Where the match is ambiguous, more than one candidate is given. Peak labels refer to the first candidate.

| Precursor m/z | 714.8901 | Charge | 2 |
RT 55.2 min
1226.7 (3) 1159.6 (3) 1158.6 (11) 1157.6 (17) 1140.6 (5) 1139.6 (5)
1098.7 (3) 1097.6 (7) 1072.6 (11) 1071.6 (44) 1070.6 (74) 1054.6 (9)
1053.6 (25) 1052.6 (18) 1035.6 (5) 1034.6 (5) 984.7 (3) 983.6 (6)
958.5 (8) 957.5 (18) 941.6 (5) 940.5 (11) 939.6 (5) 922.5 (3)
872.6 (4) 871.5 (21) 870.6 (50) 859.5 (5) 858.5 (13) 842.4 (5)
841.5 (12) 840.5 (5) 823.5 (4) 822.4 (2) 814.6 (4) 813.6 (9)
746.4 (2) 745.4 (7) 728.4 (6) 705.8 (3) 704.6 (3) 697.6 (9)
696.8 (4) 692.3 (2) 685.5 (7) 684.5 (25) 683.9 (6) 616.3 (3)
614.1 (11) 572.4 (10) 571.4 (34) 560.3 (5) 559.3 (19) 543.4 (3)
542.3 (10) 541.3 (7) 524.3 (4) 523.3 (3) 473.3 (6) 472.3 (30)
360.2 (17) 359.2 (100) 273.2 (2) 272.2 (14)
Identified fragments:
272.2,y2 +PR
359.2,y3 +S
472.3,y4 +I
571.4,y5 +V
684.5,y6 +I
813.6,y7 +E
870.6,y8 +G
983.6,y9 +L
1097.6,y10 +N
614.1,y11++ +E
559.3,b5
616.3,b6 +G
745.4,b7 +E
858.5,b8 +I
957.5,b9 +V
1070.6,b10 +I
1157.6,b11 +S
541.3,b5-H2O
542.3,b5-NH3
728.4,b7-NH3
840.5,b8-H2O
841.5,b8-NH3
939.6,b9-H2O
940.5,b9-NH3
1052.6,b10-H2O
1053.6,b10-NH3
1139.6,b11-H2O
1140.6,b11-NH3
360.2,y3 iso1
473.3,y4 iso1
543.4,b5-NH3 iso1
560.3,b5 iso1
572.4,y5 iso1
685.5,y6 iso1
746.4,b7 iso1
814.6,y7 iso1
842.4,b8-NH3 iso1
859.5,b8 iso1
871.5,y8 iso1
941.6,b9-NH3 iso1
958.5,b9 iso1
984.7,y9 iso1
1054.6,b10-NH3 iso1
1071.6,b10 iso1
1098.7,y10 iso1
1158.6,b11 iso1
Top candidate: TTENLGEIVISPR (confidence 0.99)
Precursor mass error: +2.5 ppm | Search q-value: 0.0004 | Protein match: Alkaline shock protein (AX245_09465, R4ZAV0) | Residues: 2-14 | Species: Streptococcus agalactiae | Order not fixed by the main ion series: P12-R13

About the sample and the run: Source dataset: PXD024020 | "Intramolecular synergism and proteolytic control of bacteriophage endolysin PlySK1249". The study covers Streptococcus agalactiae FSL S3-026 and Streptococcus dysgalactiae subsp. equisimilis SK1249. Enzymatic digestion was performed using trypsin. Low-resolution MS/MS; allow 0.5 m/z on fragment masses.